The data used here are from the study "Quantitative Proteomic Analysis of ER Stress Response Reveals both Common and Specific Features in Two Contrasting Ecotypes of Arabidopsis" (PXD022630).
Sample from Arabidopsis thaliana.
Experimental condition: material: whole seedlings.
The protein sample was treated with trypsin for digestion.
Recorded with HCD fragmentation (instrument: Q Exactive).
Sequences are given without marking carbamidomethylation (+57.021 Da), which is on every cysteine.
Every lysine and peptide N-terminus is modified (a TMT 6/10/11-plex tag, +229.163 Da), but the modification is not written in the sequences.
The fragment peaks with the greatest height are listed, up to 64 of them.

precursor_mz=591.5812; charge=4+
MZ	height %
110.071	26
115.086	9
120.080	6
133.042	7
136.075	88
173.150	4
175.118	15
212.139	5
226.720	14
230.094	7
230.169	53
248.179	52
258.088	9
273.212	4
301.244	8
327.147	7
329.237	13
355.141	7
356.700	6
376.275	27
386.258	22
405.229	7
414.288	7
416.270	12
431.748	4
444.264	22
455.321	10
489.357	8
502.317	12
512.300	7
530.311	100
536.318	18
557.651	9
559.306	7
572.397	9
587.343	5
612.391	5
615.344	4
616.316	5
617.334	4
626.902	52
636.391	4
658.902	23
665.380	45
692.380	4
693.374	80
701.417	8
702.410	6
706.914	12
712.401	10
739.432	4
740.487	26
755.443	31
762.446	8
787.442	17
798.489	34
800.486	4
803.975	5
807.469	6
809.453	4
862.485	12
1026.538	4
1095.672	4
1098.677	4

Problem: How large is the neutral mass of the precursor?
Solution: Multiplying (m/z − 1.00728) by 4 gives a neutral mass of 2362.296 Da.

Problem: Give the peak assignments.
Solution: y1 +K (376.275), y2 +I (489.357), y3 +M[Oxidation] (636.391), y5 +PE (862.485), y5 2+ (431.748), y7 2+ +PK (658.902), y9 2+ +PC (787.442), y10 3+ +P (557.651), b1 +V (329.237), b2 +S (416.270), b3 +N (530.311), b4 +Y (693.374), y3-CH4SO (572.397), y5-CH4SO (798.489), y7-CH4SO 2+ (626.902), y9-CH4SO 2+ (755.443), b3-H2O (512.300), a1 (301.244), a3 (502.317), a4 (665.380), int. PC-CO (230.094), int. PC (258.088), int. PPC (355.141), int. PK (455.321), int. CPK (615.344), int. PCPK (712.401), int. PPCPK (809.453), C(cam) immonium (133.042), Y immonium (136.075), cleaved tag (230.169)

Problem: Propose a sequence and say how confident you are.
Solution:
1) VSNYPPCPKPEM[Oxidation]IK (99%)

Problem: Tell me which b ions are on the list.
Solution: b1, b2, b3 and b4.

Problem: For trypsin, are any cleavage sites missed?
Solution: It has none.

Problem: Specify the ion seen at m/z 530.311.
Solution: m/z 530.311 corresponds to b3, i.e. the first 3 residues (VSN), charge 1+.

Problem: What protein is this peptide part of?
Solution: 1-aminocyclopropane-1-carboxylate oxidase 2 (ACO2, Q41931), residues 162 to 175; the same sequence is also encoded elsewhere (other genes: 2).